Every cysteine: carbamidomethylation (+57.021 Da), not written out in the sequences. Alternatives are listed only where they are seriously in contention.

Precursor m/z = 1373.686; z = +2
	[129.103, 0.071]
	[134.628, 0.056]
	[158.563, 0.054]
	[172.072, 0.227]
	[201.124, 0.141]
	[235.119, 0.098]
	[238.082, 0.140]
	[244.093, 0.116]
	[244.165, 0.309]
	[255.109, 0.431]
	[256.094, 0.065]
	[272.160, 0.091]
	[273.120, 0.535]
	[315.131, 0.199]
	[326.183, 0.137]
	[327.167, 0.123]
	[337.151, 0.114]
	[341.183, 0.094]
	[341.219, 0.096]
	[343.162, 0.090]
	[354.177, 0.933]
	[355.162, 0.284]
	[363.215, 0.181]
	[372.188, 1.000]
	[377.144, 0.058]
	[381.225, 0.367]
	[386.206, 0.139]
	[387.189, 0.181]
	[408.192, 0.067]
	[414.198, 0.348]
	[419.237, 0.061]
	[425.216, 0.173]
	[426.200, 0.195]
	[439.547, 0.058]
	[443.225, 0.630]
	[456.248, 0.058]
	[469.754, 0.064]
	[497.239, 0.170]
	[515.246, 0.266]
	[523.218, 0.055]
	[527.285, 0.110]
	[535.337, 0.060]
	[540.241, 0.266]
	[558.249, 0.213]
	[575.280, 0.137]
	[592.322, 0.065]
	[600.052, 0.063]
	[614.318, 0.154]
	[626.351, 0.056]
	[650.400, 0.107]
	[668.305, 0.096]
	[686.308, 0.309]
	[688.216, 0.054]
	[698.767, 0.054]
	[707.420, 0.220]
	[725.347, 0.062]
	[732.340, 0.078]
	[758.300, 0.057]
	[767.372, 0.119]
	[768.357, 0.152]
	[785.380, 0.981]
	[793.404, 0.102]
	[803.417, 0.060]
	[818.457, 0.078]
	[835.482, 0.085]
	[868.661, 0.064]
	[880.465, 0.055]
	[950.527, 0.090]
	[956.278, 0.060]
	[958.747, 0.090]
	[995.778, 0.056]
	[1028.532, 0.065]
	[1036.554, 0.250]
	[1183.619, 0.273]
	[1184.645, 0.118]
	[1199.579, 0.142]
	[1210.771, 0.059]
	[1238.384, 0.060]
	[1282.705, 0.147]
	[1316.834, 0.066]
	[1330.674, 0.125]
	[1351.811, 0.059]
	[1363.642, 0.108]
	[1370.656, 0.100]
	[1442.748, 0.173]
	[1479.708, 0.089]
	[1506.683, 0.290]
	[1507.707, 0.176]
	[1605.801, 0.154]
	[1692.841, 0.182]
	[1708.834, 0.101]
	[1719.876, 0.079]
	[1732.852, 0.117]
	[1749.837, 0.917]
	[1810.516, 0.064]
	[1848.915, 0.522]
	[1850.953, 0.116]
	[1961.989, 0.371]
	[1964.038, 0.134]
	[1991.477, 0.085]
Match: [Carbamyl]-QTVADQVLVGSYCVFSNQGGLVHPK [confident, 99%]
Modified residues: carbamylation on the N-terminus; Monoisotopic mass: 2745.3544 Da; Matched intensity: 66%; Bond coverage: 16 of 24; Organism: Homo sapiens; Residues whose order the peaks leave open: G10-V14, S16-N17, G20-V22, P24-K25
Assignments:
| m/z | ion |
|---|---|
| 129.103 | y1-H2O |
| 172.072 | b1 |
| 201.124 | internal TV |
| 235.119 | internal HP |
| 244.093 | internal DQ |
| 244.165 | y2 |
| 255.109 | b2-H2O |
| 256.094 | b2-NH3 |
| 272.160 | internal TVA |
| 273.120 | b2 |
| 315.131 | internal ADQ |
| 341.219 | internal QVL |
| 343.162 | internal DQV |
| 354.177 | b3-H2O |
| 355.162 | b3-NH3 |
| 363.215 | y3-H2O |
| 372.188 | b3 |
| 381.225 | y3 |
| 387.189 | internal TVAD |
| 414.198 | internal VADQ |
| 425.216 | b4-H2O |
| 426.200 | b4-NH3 |
| 443.225 | b4 |
| 456.248 | internal DQVL |
| 540.241 | b5-H2O |
| 558.249 | b5 |
| 650.400 | y6 |
| 668.305 | b6-H2O |
| 686.308 | b6 |
| 707.420 | y7 |
| 767.372 | b7-H2O |
| 768.357 | b7-NH3 |
| 785.380 | b7 |
| 818.457 | y8-NH3 |
| 835.482 | y8 |
| 1036.554 | y10 |
| 1183.619 | y11 |
| 1749.837 | y16 |
| 1848.915 | y17 |
| 1961.989 | y18 |

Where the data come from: Organism: Homo sapiens. Conditions of this sample: clinical group: histologically normal; time: adult; material: monocytes; extract: basic reversed-phase peptide fractionation; method: basic reversed-phase fractionation, LTQ Orbitrap Elite; fraction: 02. The protease used was trypsin. Frag. method: HCD.